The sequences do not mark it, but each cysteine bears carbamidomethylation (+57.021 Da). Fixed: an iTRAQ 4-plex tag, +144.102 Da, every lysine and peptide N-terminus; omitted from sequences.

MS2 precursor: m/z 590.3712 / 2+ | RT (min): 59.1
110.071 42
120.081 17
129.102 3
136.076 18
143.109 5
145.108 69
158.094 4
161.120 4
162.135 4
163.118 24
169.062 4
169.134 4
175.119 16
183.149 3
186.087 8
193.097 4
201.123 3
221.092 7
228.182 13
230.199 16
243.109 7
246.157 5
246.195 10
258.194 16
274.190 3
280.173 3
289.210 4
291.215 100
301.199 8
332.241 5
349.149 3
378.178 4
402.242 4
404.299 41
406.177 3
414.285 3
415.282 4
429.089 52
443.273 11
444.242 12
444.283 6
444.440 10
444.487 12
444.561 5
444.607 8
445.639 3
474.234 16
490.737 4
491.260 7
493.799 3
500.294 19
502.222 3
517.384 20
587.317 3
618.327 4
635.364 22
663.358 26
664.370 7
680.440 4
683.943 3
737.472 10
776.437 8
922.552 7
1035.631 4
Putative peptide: IGQGYLIK
Confidence: secure
Calculated mass: 1178.7267 Da | Intensity explained: 54% | Bond coverage: 6 of 7 | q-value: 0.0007 | Protein match: Large ribosomal subunit protein uL3 (RPL3, P39023) | Location: 287-294 | Taxon: Homo sapiens | Neutral mass: 1178.728 Da | Order not shown by the fragments: G2-Q3
Ions assigned:
m/z 291.215: y1
m/z 145.108: intact tag
m/z 404.299: y2
m/z 663.358: b5
m/z 635.364: a5
m/z 517.384: y3
m/z 500.294: b4
m/z 136.076: imm(Y)
m/z 230.199: a1
m/z 258.194: b1
m/z 443.273: b3
m/z 737.472: y5
m/z 776.437: b6
m/z 664.370: b5 iso1
m/z 922.552: y7
m/z 243.109: int. GQG
m/z 444.283: b3 iso1
m/z 680.440: y4
m/z 415.282: a3
m/z 274.190: y1-NH3
m/z 349.149: int. QGY
m/z 406.177: int. GQGY

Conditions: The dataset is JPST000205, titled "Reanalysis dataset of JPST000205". The biological source of the sample is Homo sapiens. Sample conditions: strain: HCT116; material: cells; health: colorectal cancer; itraq mix: metastatic clone (116, 117) vs non-metastatic parent clone (114, 115). The protein sample was treated with trypsin for digestion. Tandem mass spectra were obtained on LTQ Orbitrap Velos.